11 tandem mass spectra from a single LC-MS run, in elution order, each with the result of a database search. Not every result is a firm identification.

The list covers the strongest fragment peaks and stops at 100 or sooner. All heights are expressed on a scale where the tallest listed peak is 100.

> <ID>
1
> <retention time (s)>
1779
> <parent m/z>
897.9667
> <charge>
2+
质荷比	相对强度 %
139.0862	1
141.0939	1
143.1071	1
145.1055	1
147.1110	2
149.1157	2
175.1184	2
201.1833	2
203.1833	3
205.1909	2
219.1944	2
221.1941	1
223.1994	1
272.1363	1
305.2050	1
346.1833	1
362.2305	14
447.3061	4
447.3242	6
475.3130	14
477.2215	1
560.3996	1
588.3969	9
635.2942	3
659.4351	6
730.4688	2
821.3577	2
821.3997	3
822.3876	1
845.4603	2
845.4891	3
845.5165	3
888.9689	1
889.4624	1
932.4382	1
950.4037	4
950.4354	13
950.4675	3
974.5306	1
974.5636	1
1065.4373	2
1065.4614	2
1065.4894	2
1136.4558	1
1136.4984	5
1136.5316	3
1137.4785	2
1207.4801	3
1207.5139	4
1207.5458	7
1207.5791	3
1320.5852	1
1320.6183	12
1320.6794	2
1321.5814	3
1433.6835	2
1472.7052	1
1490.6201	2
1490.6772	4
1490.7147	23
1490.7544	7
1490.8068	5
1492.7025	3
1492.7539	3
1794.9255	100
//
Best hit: (itraq8)-GILAADESVGTMGNR (prob. 99%)
PTMs: an iTRAQ 8-plex tag on the N-terminus; Formula: C67[13C]7H127N22[15N]O26S; Matched intensity: 65%; Protein match: Fructose-bisphosphate aldolase (ALDOB, A0ABI7WN22); Organism: Felis catus
Peaks accounted for: 175.12 (y1), 346.18 (y3), 477.22 (y4), 635.29 (y6), 821.40 (y8), 950.44 (y9), 1065.46 (y10), 1136.50 (y11), 1207.55 (y12), 1320.62 (y13), 1433.68 (y14), 362.23 (b1), 475.31 (b2), 588.40 (b3), 659.44 (b4), 730.47 (b5), 845.52 (b6), 974.53 (b7), 272.14 (y2-NH3), 932.44 (y9-H2O), 447.32 (a2), 560.40 (a3), 888.97 (parent-H2O^2), 889.46 (parent-NH3^2), 1794.93 (parent)

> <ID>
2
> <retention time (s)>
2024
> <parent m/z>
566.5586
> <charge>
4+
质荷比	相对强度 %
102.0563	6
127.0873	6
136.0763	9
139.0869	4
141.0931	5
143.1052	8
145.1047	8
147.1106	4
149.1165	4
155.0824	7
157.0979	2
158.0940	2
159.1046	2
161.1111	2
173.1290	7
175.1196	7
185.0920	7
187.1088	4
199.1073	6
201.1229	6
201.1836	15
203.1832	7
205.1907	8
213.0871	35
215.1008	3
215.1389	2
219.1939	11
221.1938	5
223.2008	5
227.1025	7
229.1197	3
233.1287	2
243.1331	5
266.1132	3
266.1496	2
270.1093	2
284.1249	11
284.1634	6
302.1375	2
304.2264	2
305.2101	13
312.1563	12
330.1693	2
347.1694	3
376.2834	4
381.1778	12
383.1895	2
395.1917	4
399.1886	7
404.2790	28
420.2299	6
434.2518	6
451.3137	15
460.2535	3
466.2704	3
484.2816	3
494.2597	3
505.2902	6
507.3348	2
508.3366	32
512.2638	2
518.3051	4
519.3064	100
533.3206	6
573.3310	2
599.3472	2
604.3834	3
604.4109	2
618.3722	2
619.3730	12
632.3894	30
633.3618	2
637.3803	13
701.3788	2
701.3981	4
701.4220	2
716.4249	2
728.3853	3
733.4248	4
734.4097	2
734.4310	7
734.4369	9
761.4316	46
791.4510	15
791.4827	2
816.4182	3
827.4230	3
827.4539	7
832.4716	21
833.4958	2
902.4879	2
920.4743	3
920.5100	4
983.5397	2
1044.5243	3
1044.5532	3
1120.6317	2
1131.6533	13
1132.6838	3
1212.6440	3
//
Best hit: (itraq8)-VDIEAPDVSLEGPEGK(itraq8) (prob. 50%); else (itraq8)-VDLEAPDVSLEGPEGK(itraq8) (prob. 50%)
Leucine and isoleucine cannot be told apart here.
Peaks accounted for under the best match: 451.31 (y1), 508.34 (y2), 637.38 (y3), 734.44 (y4), 791.45 (y5), 920.51 (y6), 1120.63 (y8), 816.42 (y13^2), 404.28 (b1), 519.31 (b2), 632.39 (b3), 761.43 (b4), 832.47 (b5), 1044.55 (b7), 619.37 (y3-H2O), 716.42 (y4-H2O), 902.49 (y6-H2O), 1212.64 (b9-H2O), 376.28 (a1), 127.09 (int. GP-CO), 155.08 (int. GP), 173.13 (int. SL-CO), 185.09 (int. PD-CO), 187.11 (int. VS), 199.11 (int. PE-CO), 201.12 (int. SL), 213.09 (int. PD), 215.10 (int. DV), 215.14 (int. IE-CO), 227.10 (int. PE), 229.12 (int. DI), 243.13 (int. IE), 284.12 (int. APD), 312.16 (int. PDV), 383.19 (int. APDV), 399.19 (int. PDVS), 305.21 (whole tag)

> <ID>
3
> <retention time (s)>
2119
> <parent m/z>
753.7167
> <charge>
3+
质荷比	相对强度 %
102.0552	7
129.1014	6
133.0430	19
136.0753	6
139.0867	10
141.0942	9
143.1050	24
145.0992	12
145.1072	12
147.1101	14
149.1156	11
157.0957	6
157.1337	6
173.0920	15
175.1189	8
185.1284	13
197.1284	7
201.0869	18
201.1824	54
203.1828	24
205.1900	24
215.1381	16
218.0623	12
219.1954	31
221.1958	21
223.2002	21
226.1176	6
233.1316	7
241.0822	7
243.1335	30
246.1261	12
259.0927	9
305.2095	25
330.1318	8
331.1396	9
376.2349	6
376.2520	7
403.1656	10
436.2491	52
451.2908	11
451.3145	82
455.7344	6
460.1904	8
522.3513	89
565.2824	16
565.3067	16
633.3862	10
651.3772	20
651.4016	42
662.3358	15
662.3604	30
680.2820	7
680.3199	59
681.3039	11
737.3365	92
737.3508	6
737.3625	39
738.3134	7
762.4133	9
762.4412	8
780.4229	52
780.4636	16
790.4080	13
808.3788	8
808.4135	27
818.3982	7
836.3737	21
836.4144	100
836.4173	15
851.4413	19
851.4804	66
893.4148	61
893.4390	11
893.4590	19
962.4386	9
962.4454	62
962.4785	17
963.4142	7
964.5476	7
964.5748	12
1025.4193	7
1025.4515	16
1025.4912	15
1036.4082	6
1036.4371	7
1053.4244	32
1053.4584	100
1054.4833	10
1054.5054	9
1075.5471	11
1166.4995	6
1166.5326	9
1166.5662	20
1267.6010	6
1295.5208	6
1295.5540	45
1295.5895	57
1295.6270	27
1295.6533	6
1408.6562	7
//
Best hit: (itraq8)-MEDGVGC(cam)LEIAEEAK(itraq8) (prob. 99%)
PTMs: an iTRAQ 8-plex tag on the N-terminus, carbamidomethylation on C7 and an iTRAQ 8-plex tag on K15; Formula: C81[13C]14H159N23[15N]2O33S2; Matched intensity: 40%; Protein match: Myosin-9 (MYH9, A0ABI7YXZ1); Organism: Felis catus
Peaks accounted for: 451.31 (y1), 522.35 (y2), 651.40 (y3), 851.48 (y5), 964.57 (y6), 790.41 (y12^2), 436.25 (b1), 565.31 (b2), 680.32 (b3), 737.35 (b4), 836.41 (b5), 893.44 (b6), 1053.46 (b7), 1166.53 (b8), 1295.59 (b9), 1408.66 (b10), 633.39 (y3-H2O), 762.44 (y4-H2O), 818.40 (b5-H2O), 808.41 (a5), 1267.60 (a9), 331.14 (int. GC(cam)L), 403.17 (int. C(cam)LE), 102.06 (imm. E), 133.04 (imm. C(cam)), 305.21 (whole tag)

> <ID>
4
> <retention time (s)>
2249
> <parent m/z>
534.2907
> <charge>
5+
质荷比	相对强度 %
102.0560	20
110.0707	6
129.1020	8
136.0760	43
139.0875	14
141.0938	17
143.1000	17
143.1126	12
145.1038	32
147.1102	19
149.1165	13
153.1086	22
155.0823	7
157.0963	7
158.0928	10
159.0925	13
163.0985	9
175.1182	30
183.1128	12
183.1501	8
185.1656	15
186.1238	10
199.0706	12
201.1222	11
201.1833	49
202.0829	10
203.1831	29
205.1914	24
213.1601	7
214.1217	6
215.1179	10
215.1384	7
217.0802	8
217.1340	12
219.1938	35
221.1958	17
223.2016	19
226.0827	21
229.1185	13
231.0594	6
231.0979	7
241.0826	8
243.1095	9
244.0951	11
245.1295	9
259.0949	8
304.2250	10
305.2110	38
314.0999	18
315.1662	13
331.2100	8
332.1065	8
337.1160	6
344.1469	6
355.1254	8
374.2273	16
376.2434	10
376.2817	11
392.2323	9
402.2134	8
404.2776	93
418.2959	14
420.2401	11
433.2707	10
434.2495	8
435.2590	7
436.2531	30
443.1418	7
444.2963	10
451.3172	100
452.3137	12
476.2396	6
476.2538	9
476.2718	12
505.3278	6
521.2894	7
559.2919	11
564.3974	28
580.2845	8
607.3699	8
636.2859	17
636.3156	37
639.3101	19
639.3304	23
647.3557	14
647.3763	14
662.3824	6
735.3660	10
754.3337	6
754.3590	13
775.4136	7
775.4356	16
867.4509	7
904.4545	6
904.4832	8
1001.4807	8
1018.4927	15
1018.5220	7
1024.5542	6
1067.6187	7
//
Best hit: (itraq8)-VENQENVSNLVIDDTELK(itraq8) (prob. 90%)
PTMs: an iTRAQ 8-plex tag on the N-terminus and an iTRAQ 8-plex tag on K18; Formula: C100[13C]14H191N29[15N]2O41; Matched intensity: 24%; Protein match: Adenylyl cyclase-associated protein (CAP1, A0ABI8AJ08); Organism: Felis catus
Peaks accounted for: 451.32 (y1), 564.40 (y2), 1024.55 (y6), 404.28 (b1), 647.38 (b3), 775.44 (b4), 904.45 (b5), 1018.52 (b6), 1001.48 (b6-NH3), 376.28 (a1), 505.33 (a2), 102.06 (imm. E), 305.21 (whole tag)

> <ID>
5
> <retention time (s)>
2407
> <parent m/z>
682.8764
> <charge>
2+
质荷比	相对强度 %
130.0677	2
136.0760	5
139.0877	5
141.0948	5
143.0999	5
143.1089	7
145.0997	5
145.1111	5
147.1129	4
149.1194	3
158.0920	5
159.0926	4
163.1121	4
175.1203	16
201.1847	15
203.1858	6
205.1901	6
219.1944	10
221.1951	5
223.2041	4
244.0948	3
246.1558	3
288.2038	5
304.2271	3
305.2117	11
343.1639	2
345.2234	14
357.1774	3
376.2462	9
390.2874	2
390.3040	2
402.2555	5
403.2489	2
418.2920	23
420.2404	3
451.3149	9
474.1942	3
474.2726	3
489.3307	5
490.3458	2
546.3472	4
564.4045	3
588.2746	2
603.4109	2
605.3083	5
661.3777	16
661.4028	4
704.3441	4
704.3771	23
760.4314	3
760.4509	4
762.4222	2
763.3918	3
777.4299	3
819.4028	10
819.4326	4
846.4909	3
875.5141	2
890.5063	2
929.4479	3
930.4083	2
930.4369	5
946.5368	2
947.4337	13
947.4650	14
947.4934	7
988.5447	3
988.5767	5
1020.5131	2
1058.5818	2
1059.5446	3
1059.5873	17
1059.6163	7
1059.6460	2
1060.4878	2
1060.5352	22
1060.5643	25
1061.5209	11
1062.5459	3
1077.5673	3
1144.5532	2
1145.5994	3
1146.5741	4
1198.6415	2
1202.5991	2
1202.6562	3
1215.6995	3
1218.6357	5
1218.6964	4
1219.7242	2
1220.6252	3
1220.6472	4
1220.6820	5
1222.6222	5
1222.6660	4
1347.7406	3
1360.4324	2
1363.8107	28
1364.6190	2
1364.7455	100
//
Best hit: (itraq8)-IQDVMEGLR (prob. 99%)
PTMs: an iTRAQ 8-plex tag on the N-terminus; Formula: C51[13C]7H101N16[15N]O18S; Matched intensity: 44%; Protein match: Pleckstrin homology domain containing A6 (PLEKHA6, A0ABI7Z532); Organism: Felis catus
Peaks accounted for: 175.12 (y1), 288.20 (y2), 345.22 (y3), 474.27 (y4), 605.31 (y5), 704.38 (y6), 819.40 (y7), 947.47 (y8), 418.29 (b1), 546.35 (b2), 661.38 (b3), 760.45 (b4), 1077.57 (b7), 158.09 (y1-NH3), 588.27 (y5-NH3), 929.45 (y8-H2O), 930.44 (y8-NH3), 1059.54 (b7-H2O), 1060.54 (b7-NH3), 390.30 (a1), 1364.75 (parent), 343.16 (int. QDV), 305.21 (whole tag)

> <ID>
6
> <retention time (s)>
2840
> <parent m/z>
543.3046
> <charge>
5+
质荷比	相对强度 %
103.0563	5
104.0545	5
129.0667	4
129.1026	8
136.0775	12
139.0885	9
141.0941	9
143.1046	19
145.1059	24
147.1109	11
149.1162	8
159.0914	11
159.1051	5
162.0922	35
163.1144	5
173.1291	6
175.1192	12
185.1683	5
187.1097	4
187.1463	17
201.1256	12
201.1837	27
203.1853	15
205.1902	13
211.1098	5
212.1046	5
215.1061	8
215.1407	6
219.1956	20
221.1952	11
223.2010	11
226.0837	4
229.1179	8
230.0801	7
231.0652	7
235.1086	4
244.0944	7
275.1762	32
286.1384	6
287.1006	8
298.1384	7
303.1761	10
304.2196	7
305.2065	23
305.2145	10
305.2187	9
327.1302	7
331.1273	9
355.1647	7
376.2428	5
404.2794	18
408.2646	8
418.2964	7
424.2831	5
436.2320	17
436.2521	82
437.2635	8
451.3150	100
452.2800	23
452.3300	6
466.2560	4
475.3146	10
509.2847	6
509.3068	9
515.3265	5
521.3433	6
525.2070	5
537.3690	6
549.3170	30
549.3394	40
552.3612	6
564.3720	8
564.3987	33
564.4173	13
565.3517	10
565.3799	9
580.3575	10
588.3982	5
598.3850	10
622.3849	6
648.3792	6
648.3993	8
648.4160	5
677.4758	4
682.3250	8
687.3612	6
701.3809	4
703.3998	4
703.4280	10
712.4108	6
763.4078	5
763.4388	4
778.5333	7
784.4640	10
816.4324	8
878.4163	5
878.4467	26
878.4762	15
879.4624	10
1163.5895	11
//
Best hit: (itraq8)-MLVDDIGDVTITNDGATILK(itraq8) (prob. 99%)
PTMs: an iTRAQ 8-plex tag on the N-terminus and an iTRAQ 8-plex tag on K20; Formula: C104[13C]14H202N28[15N]2O39S; Matched intensity: 29%; Protein match: T-complex protein 1 subunit alpha (TCP1, A0ABI7Z4U7); Organism: Felis catus
Peaks accounted for: 451.32 (y1), 564.40 (y2), 677.48 (y3), 778.53 (y4), 436.25 (b1), 549.34 (b2), 648.40 (b3), 763.44 (b4), 878.45 (b5), 1163.59 (b8), 408.26 (a1), 521.34 (a2), 286.14 (int. DIG), 104.05 (imm. M)

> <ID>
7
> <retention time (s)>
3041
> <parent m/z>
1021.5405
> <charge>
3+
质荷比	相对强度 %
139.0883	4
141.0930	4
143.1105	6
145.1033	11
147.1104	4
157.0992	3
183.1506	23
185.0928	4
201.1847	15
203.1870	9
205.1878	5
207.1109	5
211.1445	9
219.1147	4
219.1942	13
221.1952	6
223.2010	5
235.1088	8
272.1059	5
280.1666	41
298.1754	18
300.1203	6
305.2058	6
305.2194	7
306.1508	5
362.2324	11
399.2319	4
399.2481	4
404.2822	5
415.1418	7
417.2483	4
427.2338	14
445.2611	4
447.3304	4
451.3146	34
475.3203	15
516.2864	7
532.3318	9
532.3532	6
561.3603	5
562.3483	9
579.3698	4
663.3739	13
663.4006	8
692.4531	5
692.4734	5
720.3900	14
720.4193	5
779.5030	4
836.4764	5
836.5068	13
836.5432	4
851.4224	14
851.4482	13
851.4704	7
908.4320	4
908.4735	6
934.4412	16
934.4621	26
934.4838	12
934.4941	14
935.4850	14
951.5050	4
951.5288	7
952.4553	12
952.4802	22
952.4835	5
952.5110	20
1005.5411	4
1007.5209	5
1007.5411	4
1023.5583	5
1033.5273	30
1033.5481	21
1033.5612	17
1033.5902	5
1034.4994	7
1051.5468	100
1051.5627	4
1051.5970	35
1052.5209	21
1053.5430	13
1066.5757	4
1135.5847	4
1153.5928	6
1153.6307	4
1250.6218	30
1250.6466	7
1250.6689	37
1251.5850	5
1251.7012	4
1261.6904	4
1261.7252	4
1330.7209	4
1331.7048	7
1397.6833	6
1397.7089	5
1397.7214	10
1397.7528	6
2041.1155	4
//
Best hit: (itraq8)-GIGMGMTVPISFAVFPSDDGSLQK(itraq8) (prob. 99%)
PTMs: an iTRAQ 8-plex tag on the N-terminus and an iTRAQ 8-plex tag on K24; Formula: C123[13C]14H220N32[15N]2O40S2; Matched intensity: 26%; Protein match: Heme-binding protein 1 (HEBP1, A0ABI7ZAW6); Organism: Felis catus
Peaks accounted for: 451.31 (y1), 579.37 (y2), 692.45 (y3), 779.50 (y4), 836.51 (y5), 951.53 (y6), 1066.58 (y7), 1153.59 (y8), 1250.65 (y9), 1397.72 (y10), 362.23 (b1), 475.32 (b2), 532.33 (b3), 663.37 (b4), 720.39 (b5), 851.45 (b6), 952.48 (b7), 1051.56 (b8), 1261.69 (b10), 561.36 (y2-H2O), 562.35 (y2-NH3), 934.49 (y6-NH3), 1135.58 (y8-H2O), 934.48 (b7-H2O), 1033.55 (b8-H2O), 1330.72 (b11-H2O), 447.33 (a2), 1023.56 (a8), 298.18 (int. TVP), 415.14 (int. PSDD)

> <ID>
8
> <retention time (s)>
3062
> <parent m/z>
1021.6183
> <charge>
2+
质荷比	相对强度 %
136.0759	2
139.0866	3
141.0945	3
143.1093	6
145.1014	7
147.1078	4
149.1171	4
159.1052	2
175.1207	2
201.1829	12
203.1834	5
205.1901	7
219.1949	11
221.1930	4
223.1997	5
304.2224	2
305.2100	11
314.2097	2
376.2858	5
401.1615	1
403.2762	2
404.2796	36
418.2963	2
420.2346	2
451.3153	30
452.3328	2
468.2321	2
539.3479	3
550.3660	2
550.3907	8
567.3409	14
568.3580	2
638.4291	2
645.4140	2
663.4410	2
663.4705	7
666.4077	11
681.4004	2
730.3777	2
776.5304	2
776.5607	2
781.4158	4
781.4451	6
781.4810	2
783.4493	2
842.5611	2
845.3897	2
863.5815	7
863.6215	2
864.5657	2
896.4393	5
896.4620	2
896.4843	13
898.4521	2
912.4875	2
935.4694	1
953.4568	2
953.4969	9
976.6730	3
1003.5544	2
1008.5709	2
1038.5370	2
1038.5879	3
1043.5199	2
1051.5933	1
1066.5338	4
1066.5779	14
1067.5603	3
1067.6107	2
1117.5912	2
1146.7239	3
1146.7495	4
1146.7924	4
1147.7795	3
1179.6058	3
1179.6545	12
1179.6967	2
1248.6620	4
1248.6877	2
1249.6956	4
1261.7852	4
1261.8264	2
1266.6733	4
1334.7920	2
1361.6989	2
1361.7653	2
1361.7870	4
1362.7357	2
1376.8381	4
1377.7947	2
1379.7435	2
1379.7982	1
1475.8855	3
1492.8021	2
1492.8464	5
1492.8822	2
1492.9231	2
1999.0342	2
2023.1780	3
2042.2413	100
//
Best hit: (itraq8)-VYVDDGLISLLVK(itraq8) (prob. 99%)
PTMs: an iTRAQ 8-plex tag on the N-terminus and an iTRAQ 8-plex tag on K13; Formula: C81[13C]14H160N20[15N]2O26; Matched intensity: 60%; Protein match: Pyruvate kinase PKM (PKM, P11979); Organism: Felis catus
Peaks accounted for: 451.32 (y1), 550.39 (y2), 663.47 (y3), 776.56 (y4), 863.58 (y5), 976.67 (y6), 1146.79 (y8), 1261.79 (y9), 1376.84 (y10), 1475.89 (y11), 404.28 (b1), 567.34 (b2), 666.41 (b3), 781.45 (b4), 896.46 (b5), 953.50 (b6), 1066.58 (b7), 1179.65 (b8), 1266.67 (b9), 1379.80 (b10), 1492.85 (b11), 935.47 (b6-H2O), 1248.69 (b9-H2O), 1361.77 (b10-H2O), 376.29 (a1), 539.35 (a2), 638.43 (a3), 2042.24 (parent), 314.21 (int. LIS), 136.08 (imm. Y), 305.21 (whole tag)

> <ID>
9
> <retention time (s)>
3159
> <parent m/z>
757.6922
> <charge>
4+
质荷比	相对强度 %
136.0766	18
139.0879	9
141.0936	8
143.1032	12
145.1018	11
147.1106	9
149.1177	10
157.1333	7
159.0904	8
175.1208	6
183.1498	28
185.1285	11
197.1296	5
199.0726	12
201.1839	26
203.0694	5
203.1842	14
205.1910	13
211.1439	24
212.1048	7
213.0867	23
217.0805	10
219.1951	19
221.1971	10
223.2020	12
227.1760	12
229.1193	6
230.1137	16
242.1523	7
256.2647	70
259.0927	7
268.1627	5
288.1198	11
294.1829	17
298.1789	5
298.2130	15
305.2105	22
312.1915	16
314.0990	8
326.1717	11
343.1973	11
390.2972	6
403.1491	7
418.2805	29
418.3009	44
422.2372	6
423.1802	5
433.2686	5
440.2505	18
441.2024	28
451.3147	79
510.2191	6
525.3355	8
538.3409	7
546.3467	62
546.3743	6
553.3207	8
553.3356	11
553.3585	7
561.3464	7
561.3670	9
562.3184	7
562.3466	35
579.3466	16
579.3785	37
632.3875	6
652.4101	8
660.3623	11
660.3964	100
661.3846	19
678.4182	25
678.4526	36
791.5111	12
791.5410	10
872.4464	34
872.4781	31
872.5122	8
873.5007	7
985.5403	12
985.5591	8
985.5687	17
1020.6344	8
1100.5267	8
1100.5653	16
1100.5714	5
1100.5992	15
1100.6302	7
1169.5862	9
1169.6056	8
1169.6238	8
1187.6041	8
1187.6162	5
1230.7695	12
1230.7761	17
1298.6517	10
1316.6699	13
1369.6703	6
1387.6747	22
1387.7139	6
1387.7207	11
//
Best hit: (itraq8)-LQNPDLDSEALLALPLTQLVQK(itraq8) (prob. 99%)
PTMs: an iTRAQ 8-plex tag on the N-terminus and an iTRAQ 8-plex tag on K22; Formula: C122[13C]14H231N33[15N]2O41; Matched intensity: 44%; Protein match: fatty acid amide hydrolase (FAAH, A0ABI8A8D0); Organism: Felis catus
Peaks accounted for: 451.31 (y1), 579.38 (y2), 678.45 (y3), 791.54 (y4), 1020.63 (y6), 1230.77 (y8), 418.30 (b1), 546.35 (b2), 660.40 (b3), 872.48 (b5), 985.56 (b6), 1100.60 (b7), 1187.62 (b8), 1316.67 (b9), 1387.71 (b10), 561.37 (y2-H2O), 562.35 (y2-NH3), 1169.61 (b8-H2O), 1298.65 (b9-H2O), 1369.67 (b10-H2O), 390.30 (a1), 288.12 (int. SEA), 294.18 (int. PLT-H2O), 298.21 (int. ALL), 312.19 (int. PLT), 326.17 (int. PDL), 343.20 (int. LTQ), 403.15 (int. DSEA), 440.25 (int. PLTQ), 553.34 (int. PLTQL), 305.21 (whole tag)

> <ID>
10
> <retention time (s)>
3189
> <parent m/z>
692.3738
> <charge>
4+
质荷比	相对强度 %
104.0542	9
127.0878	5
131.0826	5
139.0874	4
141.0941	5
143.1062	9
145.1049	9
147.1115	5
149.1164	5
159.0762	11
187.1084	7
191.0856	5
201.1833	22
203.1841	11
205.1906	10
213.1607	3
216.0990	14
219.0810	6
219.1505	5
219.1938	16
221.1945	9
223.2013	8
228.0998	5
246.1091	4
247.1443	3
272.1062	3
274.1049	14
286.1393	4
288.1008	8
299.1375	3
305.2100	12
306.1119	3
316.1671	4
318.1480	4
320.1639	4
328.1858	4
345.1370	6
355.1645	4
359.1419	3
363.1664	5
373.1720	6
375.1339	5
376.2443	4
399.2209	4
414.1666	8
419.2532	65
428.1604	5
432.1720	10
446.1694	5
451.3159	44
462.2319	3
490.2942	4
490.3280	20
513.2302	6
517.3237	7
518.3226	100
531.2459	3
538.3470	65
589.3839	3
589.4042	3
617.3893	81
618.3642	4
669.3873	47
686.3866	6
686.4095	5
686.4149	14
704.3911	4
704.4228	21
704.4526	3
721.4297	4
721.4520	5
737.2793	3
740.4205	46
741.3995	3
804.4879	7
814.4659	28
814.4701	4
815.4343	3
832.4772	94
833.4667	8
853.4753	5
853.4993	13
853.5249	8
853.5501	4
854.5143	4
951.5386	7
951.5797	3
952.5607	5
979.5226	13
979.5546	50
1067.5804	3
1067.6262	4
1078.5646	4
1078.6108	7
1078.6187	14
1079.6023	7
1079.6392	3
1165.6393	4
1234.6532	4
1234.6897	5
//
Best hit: (itraq8)-NVVSQFVSSMSASADVLAMSK(itraq8) (prob. 90%)
PTMs: an iTRAQ 8-plex tag on the N-terminus and an iTRAQ 8-plex tag on K21; Formula: C105[13C]14H200N30[15N]2O38S2; Matched intensity: 69%; Protein match: Cytochrome b-c1 complex subunit Rieske, mitochondrial (UQCRFS1, A0ABI7W692); Organism: Felis catus
Peaks accounted for: 451.32 (y1), 538.35 (y2), 669.39 (y3), 740.42 (y4), 853.50 (y5), 952.56 (y6), 419.25 (b1), 518.32 (b2), 617.39 (b3), 704.42 (b4), 832.48 (b5), 979.55 (b6), 1078.62 (b7), 1165.64 (b8), 686.41 (b4-H2O), 814.47 (b5-H2O), 1234.65 (b9-H2O), 490.33 (a2), 589.40 (a3), 804.49 (a5), 131.08 (int. SA-CO), 159.08 (int. SA), 187.11 (int. VS), 191.09 (int. SM-CO), 213.16 (int. VL), 216.10 (int. SQ), 219.08 (int. SM), 246.11 (int. SAS), 247.14 (int. FV), 286.14 (int. ADV), 288.10 (int. SSM-H2O), 306.11 (int. SSM), 316.17 (int. LAM), 328.19 (int. DVL), 345.14 (int. ASAD), 363.17 (int. SQF), 373.17 (int. SADV), 399.22 (int. ADVL), 462.23 (int. VSQF), 104.05 (imm. M), 305.21 (whole tag)

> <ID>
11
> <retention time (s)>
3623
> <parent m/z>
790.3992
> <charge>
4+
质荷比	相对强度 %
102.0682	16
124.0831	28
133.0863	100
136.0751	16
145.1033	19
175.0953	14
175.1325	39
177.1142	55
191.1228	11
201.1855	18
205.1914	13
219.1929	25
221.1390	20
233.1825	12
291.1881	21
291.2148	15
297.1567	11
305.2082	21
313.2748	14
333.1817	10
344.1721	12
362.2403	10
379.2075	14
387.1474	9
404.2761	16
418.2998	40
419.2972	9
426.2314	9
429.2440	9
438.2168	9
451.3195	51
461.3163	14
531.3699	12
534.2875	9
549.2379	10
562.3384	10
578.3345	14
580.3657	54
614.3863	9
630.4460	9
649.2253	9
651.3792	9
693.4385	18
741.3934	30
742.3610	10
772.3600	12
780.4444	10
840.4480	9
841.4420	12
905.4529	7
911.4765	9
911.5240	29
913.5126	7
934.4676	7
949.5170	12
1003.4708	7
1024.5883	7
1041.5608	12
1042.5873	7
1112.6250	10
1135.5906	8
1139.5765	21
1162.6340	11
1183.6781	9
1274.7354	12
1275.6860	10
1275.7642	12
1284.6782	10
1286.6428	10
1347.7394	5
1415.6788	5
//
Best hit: (itraq8)-LC(cam)YVALDFEQEMATAASSSSLEK(itraq8) (prob. 99%)
PTMs: an iTRAQ 8-plex tag on the N-terminus, carbamidomethylation on C2 and an iTRAQ 8-plex tag on K23; Formula: C123[13C]14H220N32[15N]2O46S2; Matched intensity: 23%
Peaks accounted for: 451.32 (y1), 580.37 (y2), 693.44 (y3), 1041.56 (y7), 1112.63 (y8), 1284.68 (y10), 418.30 (b1), 578.33 (b2), 741.39 (b3), 840.45 (b4), 1024.59 (b6), 136.08 (imm. Y)

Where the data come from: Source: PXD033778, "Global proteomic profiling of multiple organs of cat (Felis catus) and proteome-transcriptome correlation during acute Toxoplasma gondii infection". The sample was prepared from Felis catus. Experimental condition: time: 7 days post-infection. The sample was digested using trypsin. Recorded on TripleTOF 5600.